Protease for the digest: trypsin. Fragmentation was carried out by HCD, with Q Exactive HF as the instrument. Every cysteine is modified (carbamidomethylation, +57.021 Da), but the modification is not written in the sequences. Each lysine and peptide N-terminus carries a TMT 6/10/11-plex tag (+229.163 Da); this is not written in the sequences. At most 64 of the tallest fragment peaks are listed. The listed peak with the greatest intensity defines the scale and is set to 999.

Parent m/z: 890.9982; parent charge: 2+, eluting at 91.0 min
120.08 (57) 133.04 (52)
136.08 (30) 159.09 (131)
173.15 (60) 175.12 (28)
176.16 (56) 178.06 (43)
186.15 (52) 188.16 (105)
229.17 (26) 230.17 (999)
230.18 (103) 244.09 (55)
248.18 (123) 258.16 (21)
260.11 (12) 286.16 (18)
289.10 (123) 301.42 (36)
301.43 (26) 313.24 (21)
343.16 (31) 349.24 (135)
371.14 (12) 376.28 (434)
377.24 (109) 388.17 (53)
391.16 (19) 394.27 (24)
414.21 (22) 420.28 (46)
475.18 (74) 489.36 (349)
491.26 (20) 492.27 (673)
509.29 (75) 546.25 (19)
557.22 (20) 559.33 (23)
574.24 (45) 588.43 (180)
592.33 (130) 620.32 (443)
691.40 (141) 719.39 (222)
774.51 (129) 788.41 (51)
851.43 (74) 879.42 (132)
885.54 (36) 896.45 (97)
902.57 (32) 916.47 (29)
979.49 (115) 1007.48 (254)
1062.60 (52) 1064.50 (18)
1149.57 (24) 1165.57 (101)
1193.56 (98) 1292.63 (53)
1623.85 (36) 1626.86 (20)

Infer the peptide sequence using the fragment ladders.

Charge 2+ and m/z 890.9982 put the neutral mass of the precursor at 1779.982 Da.

The y ions, taken from the C-terminus, build up from water plus a proton (19.018):
y1 376.28: +357.26 = K(+229.16)
y2 489.36: +113.08 = L/I
y3 588.43: +99.07 = V
y4 774.51: +186.08 = W
y5 902.57: +128.06 = Q
y6 1062.60: +160.03 = C(+57.02)
MH+ exceeds the last y ion by 718.39, corresponding to an unassigned stretch

Beginning at a proton (1.007), read the b ions from the N-terminus:
b1 377.24: +376.23 = F with the terminal +229.16
b2 492.27: +115.03 = D
b3 620.32: +128.05 = Q
b4 719.39: +99.07 = V
b5 879.42: +160.03 = C(+57.02)
b6 1007.48: +128.06 = Q
b7 1193.56: +186.08 = W
b8 1292.63: +99.07 = V
From the last b ion to the whole peptide (MH+ - H2O): 470.35 = a gap, perhaps K(+229.16) + L/I

Calculated mass 1779.975 Da; matched peptide FDQVCQWVLK. The masses do not tell L from I, so that choice is not read from the ladders.

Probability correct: 99%
Annotation: 120.08 immonium F, 133.04 immonium C(cam), 159.09 immonium W, 230.17 intact tag, 244.09 internal DQ, 258.16 internal WV-CO, 260.11 internal VC, 286.16 internal WV, 289.10 internal CQ, 343.16 internal DQV, 349.24 a1, 376.28 y1, 377.24 b1, 388.17 internal QVC, 414.21 internal QWV, 475.18 internal CQW, 489.36 y2, 492.27 b2, 574.24 internal VCQW, 588.43 y3, 592.33 a3, 620.32 b3, 691.40 a4, 719.39 b4, 774.51 y4, 851.43 a5, 879.42 b5, 885.54 y5-NH3, 902.57 y5, 979.49 a6, 1007.48 b6, 1062.60 y6, 1165.57 a7, 1193.56 b7, 1292.63 b8